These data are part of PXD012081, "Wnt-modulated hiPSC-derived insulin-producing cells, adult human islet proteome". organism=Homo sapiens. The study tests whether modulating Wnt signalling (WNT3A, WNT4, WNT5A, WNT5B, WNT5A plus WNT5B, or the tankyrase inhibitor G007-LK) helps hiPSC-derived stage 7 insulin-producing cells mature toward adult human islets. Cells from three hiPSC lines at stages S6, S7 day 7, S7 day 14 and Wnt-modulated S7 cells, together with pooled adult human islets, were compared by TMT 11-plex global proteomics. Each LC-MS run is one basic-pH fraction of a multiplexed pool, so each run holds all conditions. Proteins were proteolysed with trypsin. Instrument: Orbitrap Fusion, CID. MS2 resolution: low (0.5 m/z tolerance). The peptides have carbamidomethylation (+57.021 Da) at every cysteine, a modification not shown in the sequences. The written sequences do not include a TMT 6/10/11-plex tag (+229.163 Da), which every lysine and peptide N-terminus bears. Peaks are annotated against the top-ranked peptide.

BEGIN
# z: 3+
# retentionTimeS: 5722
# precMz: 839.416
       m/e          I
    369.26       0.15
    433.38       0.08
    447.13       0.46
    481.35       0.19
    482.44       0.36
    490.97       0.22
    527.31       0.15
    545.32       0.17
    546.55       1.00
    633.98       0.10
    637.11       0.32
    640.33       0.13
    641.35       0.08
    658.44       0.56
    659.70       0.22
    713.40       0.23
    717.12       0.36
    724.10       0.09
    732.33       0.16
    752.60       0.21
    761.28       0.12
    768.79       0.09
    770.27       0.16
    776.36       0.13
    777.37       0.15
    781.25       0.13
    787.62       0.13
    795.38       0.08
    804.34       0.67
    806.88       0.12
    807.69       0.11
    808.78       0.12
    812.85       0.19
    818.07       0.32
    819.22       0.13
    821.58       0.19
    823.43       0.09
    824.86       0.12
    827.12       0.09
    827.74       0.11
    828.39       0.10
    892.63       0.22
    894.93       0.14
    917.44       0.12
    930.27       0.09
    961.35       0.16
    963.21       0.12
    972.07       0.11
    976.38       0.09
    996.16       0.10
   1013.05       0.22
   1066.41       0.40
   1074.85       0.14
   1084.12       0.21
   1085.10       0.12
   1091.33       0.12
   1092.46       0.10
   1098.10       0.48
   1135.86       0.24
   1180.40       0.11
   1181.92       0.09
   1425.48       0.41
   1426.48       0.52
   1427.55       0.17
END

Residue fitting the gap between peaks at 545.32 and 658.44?
A difference of 113.12 is observed; it matches leucine or isoleucine (L/I), residue mass 113.08.

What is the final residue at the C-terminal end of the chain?
Arginine, written R.

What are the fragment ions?
y6 = 827.12 | y12 = 1425.48 | y12 2+ = 713.40 | y13 2+ = 777.37 | y14 2+ = 812.85 | y16 2+ = 930.27 | b3 = 545.32 | b4 = 658.44 | b6 = 892.63 | b6 2+ = 447.13 | b7 2+ = 482.44 | b8 2+ = 546.55 | b10 2+ = 659.70 | b11 2+ = 717.12 | b12 2+ = 752.60 | b13 2+ = 781.25 | b16 2+ = 976.38 | y9-H2O = 1066.41 | b3-H2O = 527.31 | b4-H2O = 640.33

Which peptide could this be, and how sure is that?
  TLTLPHAQPEDAGEYVCETR, 99%

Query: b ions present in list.
b3, b4, b6, b7, b8, b10, b11, b12, b13 and b16.

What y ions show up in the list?
y6, y12, y13, y14 and y16.